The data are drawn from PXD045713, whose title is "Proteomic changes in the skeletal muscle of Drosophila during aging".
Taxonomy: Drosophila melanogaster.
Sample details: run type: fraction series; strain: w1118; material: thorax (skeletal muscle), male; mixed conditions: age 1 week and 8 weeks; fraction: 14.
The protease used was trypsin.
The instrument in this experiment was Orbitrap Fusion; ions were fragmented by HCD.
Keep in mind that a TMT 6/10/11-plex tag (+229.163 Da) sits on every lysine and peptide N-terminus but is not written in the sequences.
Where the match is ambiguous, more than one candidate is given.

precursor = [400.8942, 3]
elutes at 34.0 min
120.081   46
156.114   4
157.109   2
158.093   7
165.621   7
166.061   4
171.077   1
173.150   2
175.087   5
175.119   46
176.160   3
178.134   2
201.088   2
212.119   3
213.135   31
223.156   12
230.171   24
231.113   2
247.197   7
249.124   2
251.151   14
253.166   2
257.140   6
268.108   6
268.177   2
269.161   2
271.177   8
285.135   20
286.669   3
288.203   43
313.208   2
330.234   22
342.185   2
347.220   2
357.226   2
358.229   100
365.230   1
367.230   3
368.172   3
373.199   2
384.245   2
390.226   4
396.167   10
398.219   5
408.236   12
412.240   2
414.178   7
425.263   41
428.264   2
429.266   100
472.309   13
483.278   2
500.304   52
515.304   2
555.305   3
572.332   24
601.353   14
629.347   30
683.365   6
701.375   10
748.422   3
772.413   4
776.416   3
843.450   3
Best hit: QAAEFHLR
Conf.: almost certain, 99%
Modifications: only the fixed ones
Elemental formula: C51[13C]4H86N15[15N]O14
Matched intensity: 90%
Cleavages seen: 7 of 7
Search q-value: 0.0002
Neutral mass: 1199.661 Da
Order not fixed by the main ion series: none
Fragment matches: 175.119 is y1 | 288.203 is y2 | 425.263 is y3 | 213.135 is y3²⁺ | 572.332 is y4 | 286.669 is y4²⁺ | 701.375 is y5 | 772.413 is y6 | 843.450 is y7 | 358.229 is b1 | 429.266 is b2 | 500.304 is b3 | 629.347 is b4 | 776.416 is b5 | 157.109 is y1-H2O | 158.093 is y1-NH3 | 271.177 is y2-NH3 | 408.236 is y3-NH3 | 555.305 is y4-NH3 | 683.365 is y5-H2O | 342.185 is y5-H2O²⁺ | 412.240 is b2-NH3 | 483.278 is b3-NH3 | 330.234 is a1 | 472.309 is a3 | 601.353 is a4 | 748.422 is a5 | 201.088 is internal AE | 223.156 is internal HL-CO | 251.151 is internal HL | 257.140 is internal FH-CO | 285.135 is internal FH | 396.167 is internal EFH-H2O | 398.219 is internal FHL | 414.178 is internal EFH | 120.081 is immonium F | 230.171 is whole tag